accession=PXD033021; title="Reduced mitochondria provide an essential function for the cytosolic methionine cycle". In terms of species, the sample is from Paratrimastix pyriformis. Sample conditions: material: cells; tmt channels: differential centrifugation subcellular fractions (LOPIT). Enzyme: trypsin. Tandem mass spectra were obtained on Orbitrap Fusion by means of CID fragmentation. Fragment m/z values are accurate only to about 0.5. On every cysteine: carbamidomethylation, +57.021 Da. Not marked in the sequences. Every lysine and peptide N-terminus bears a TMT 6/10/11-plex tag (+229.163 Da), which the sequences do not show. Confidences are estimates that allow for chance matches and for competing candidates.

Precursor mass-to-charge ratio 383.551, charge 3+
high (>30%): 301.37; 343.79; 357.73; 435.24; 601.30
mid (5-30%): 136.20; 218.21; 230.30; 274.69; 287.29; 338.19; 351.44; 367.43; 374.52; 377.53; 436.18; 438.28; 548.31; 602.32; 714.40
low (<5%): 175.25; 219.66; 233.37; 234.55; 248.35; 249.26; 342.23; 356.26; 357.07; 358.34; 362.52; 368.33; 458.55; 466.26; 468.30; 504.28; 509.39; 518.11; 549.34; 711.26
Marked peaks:
- 175.25: y1
- 338.19: y2
- 435.24: y3
- 218.21: y3^2
- 548.31: y4
- 274.69: y4^2
- 367.43: b1
- 438.28: b2
- 219.66: b2^2
- 601.30: b3
- 301.37: b3^2
- 714.40: b4
- 357.73: b4^2
- 377.53: parent-H2O^3
- 136.20: immonium Y
- 368.33: b1 isotope
- 436.18: y3 isotope
- 549.34: y4 isotope
- 602.32: b3 isotope
Leading candidate: HAYIPYR (99%)
Bonds covered: 6 of 6
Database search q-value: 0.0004
Protein match: Kinesin motor domain-containing protein (PAPYR_12844, A0ABQ8U5L3)
Residues: 66-72
Precursor neutral mass: 1147.631 Da
Stretches of unproven order: none